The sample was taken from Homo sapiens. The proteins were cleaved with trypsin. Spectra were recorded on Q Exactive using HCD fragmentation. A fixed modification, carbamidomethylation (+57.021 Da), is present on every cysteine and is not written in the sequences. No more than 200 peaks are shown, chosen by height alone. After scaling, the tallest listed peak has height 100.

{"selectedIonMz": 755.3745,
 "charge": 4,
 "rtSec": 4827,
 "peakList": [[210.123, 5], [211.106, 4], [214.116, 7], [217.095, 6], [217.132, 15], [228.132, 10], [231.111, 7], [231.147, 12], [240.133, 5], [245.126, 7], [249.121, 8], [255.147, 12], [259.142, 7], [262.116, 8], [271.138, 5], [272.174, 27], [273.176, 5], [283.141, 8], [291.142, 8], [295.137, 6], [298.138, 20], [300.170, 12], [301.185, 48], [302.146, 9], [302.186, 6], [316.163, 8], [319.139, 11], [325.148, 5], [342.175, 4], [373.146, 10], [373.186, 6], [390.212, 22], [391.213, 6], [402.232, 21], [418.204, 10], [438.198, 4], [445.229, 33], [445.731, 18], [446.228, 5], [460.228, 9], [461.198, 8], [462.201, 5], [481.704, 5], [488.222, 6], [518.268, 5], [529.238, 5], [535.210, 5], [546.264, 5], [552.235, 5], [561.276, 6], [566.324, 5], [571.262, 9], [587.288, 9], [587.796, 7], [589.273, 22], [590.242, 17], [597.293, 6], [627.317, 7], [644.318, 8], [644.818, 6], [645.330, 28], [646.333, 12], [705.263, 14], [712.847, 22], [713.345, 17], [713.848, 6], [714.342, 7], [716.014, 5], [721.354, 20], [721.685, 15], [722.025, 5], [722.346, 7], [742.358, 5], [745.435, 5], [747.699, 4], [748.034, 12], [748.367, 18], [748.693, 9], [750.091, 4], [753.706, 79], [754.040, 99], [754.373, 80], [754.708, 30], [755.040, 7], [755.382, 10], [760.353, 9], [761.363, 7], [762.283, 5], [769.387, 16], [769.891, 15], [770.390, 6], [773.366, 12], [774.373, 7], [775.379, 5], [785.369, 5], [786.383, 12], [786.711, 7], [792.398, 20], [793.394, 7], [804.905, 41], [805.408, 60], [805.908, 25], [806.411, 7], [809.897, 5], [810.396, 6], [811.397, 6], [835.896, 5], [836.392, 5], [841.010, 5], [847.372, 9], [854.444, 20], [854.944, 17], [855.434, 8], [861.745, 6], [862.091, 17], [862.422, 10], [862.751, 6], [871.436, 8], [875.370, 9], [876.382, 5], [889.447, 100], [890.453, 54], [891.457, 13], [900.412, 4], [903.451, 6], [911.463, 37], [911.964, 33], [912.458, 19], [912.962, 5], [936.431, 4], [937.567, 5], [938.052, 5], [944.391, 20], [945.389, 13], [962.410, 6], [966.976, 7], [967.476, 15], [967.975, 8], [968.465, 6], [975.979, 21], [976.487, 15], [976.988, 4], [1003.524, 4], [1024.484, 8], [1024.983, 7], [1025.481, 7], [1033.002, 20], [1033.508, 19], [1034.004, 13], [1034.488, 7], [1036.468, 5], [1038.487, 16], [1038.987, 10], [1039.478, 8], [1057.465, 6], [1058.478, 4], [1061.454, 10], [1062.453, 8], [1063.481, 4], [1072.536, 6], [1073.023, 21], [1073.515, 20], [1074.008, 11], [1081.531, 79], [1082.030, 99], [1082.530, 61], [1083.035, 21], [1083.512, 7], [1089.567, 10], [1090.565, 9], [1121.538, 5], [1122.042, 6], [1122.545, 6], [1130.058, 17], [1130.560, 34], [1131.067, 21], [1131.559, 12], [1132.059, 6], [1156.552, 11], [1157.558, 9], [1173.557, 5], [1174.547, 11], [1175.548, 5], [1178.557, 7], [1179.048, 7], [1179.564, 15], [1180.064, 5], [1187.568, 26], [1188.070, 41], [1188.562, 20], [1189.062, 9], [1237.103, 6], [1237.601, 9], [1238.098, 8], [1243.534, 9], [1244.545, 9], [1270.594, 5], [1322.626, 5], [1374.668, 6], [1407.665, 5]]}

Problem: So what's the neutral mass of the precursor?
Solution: Result 3017.469 Da; calc: (m/z − 1.00728) × 4.

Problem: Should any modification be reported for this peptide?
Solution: Yes, report formylation on S8.

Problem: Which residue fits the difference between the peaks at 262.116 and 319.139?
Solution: That is a gap of 57.023, so it matches glycine (G) (residue mass 57.021).

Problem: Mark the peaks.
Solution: 754.040 (y18^3 M+1), 1082.030 (y17^2 M+1), 754.373 (y18^3 M+2), 753.706 (y18^3), 1081.531 (y17^2), 1082.530 (y17^2 M+2), 805.408 (y12^2 M+1), 1188.070 (y19^2 M+1), 804.905 (y12^2), 911.463 (y14^2), 1130.560 (y18^2 M+1), 911.964 (y14^2 M+1), 754.708 (y18^3 M+3), 645.330 (b7), 1187.568 (y19^2), 805.908 (y12^2 M+2), 712.847 (y10^2), 390.212 (a5), 1131.067 (y18^2 M+2), 1073.023 (y17-NH3^2), 1083.035 (y17^2 M+3), 975.979 (y15^2), 721.354 (y17^3), 1188.562 (y19^2 M+2), 1073.515 (y17-NH3^2 M+1), 854.444 (y13^2), 1033.002 (y16^2), 1033.508 (y16^2 M+1), 912.458 (y14^2 M+2), 854.944 (y13^2 M+1), 713.345 (y10^2 M+1), 1130.058 (y18^2), 769.387 (y11^2), 217.132 (internal-PF-CO), 967.476 (y15-NH3^2), 769.891 (y11^2 M+1), 976.487 (y15^2 M+1), 721.685 (y17^3 M+1), 1034.004 (y16^2 M+2), 646.333 (b7 M+1), 1131.559 (y18^2 M+3), 773.366 (y5), 319.139 (b4), 1156.552 (y8-NH3), 1074.008 (y17-NH3^2 M+2), 228.132 (internal-VQ), 418.204 (b5), 1189.062 (y19^2 M+3), 1237.601 (y20^2 M+1), 1157.558 (y8-NH3 M+1), 760.353 (b8), 291.142 (a4), 967.975 (y15-NH3^2 M+1), 644.318 (y9^2), 1238.098 (y20^2 M+2), 1024.484 (y16-NH3^2), 262.116 (b3), 1178.557 (y19-H2O^2), 774.373 (y5 M+1), 966.976 (y15-H2O^2), 214.116 (internal-NV), 761.363 (b8 M+1), 245.126 (internal-PF), 627.317 (b7-H2O), 806.411 (y12^2 M+3), 1024.983 (y16-NH3^2 M+1), 1025.481 (y16-NH3^2 M+2), 713.848 (y10^2 M+2), 1122.545 (y18-NH3^2 M+2), 770.390 (y11^2 M+2), 1237.103 (y20^2), 644.818 (y9^2 M+1), 1122.042 (y18-NH3^2 M+1), 391.213 (a5 M+1), 529.238 (b6-NH3), 546.264 (b6), 722.025 (y17^3 M+2), 912.962 (y14^2 M+3), 1407.665 (y10-NH3), 518.268 (a6), 552.235 (internal-PPNEN), 775.379 (y5 M+2), 1270.594 (y9-NH3), 1121.538 (y18-NH3^2), 438.198 (internal-PPNE), 342.175 (internal-GGVQ), 976.988 (y15^2 M+2)

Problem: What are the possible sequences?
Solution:
1. GFGGVQVS(+27.99)PPNENVAIHNPFRPWWER (fairly high)

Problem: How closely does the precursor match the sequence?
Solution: Calculated m/z 755.3744 implies an error of +0.1 ppm.